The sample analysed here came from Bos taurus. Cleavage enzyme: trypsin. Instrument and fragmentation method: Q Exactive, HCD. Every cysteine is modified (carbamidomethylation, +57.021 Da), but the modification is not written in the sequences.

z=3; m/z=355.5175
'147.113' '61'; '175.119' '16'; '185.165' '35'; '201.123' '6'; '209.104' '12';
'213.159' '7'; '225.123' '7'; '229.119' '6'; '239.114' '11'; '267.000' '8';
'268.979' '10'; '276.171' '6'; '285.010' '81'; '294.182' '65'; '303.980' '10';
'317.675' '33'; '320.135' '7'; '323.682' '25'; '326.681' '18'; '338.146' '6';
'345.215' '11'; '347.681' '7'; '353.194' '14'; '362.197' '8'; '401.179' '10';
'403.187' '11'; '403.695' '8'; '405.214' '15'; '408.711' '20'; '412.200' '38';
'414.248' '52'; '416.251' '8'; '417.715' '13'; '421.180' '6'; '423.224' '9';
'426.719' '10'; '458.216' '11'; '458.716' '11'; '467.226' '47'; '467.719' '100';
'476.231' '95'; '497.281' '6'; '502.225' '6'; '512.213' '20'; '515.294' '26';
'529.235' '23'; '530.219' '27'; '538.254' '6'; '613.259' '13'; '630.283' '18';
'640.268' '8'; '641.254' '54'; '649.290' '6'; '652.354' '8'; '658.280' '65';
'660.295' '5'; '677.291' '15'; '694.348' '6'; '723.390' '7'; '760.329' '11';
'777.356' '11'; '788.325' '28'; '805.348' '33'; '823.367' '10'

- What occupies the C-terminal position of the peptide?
  Lysine [K].

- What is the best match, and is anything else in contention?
  IQERDEFK
Reliability: 0.99

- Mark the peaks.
  467.719 [y7-NH3^2], 476.231 [y7^2], 294.182 [y2], 147.113 [y1], 467.226 [y7-H2O^2], 412.200 [y6^2], 530.219 [int(ERDE)], 529.235 [int(QERD)], 405.214 [y3-H2O], 401.179 [int(ERD)], 423.224 [y3], 347.681 [y5^2], 225.123 [b2-NH3], 276.171 [y2-H2O], 694.348 [y5], 538.254 [y4]
Likely also present: LVEAHTPAAR [z=3] - 175.119 [y1], 213.159 [b2], 414.248 [y4], 515.294 [y5], 652.354 [y6], 723.390 [y7]